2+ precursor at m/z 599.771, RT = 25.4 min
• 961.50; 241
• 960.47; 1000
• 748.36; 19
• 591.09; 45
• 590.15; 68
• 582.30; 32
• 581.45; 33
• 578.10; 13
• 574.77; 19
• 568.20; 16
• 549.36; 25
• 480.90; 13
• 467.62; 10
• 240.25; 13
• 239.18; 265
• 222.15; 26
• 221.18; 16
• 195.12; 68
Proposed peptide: THPDYSSYTK
How sure: 0.90
Other contenders: none
Calculated monoisotopic mass: 1197.5302 Da | Bonds covered: 2 of 9 | Species: Bacteroides thetaiotaomicron | Measured neutral mass: 1197.527 Da | Order not shown by the fragments: P3-K10
Peak assignments: 960.47 y8; 549.36 y9^2+; 239.18 b2; 221.18 b2-H2O; 222.15 b2-NH3; 961.50 y8 isotope

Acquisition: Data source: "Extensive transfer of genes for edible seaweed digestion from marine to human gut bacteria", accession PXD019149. Material from Bacteroides thetaiotaomicron was analysed. Bacteroides thetaiotaomicron strain 3731 was grown on seaweed-derived carrageenan or galactose as the sole carbon source, in triplicate. Soluble, secreted and membrane proteomes were enriched and analysed by LC-MS/MS to find proteins used in seaweed polysaccharide degradation. Recorded for this sample: strain: 3731. enzyme=trypsin. Mass spectrometer: LTQ Orbitrap Classic. Fragmentation method: CID. Low-resolution MS/MS; allow 0.5 m/z on fragment masses.